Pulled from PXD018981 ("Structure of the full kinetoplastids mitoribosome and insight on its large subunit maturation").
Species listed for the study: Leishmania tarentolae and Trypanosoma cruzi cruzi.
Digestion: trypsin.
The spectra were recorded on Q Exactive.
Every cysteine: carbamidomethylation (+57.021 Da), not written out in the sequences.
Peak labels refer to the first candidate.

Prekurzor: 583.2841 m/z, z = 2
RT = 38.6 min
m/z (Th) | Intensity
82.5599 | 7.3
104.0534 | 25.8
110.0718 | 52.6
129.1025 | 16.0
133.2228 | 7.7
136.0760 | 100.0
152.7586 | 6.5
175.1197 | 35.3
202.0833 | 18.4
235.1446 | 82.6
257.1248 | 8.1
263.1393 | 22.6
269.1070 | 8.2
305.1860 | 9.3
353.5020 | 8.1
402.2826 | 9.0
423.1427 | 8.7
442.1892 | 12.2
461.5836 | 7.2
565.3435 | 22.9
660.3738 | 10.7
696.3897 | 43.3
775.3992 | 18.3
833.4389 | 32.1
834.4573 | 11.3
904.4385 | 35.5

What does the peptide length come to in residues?
The peptide has 10 residues.

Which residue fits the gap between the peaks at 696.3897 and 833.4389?
A gap of 137.0492 fits histidine (H), residue mass 137.0589.

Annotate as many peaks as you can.
imm M at 104.05, imm H at 110.07, imm Y at 136.08, y(1) at 175.12, b(3) at 202.08, internal MH at 269.11, y(3) at 402.28, y(4) at 565.34, y(5) at 696.39, y(6) at 833.44

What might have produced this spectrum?
- GGSMHMYKVR	high, 99%

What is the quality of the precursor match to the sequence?
The mass error is +0.4 ppm, as the calculated m/z is 583.2839.

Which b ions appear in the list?
b3.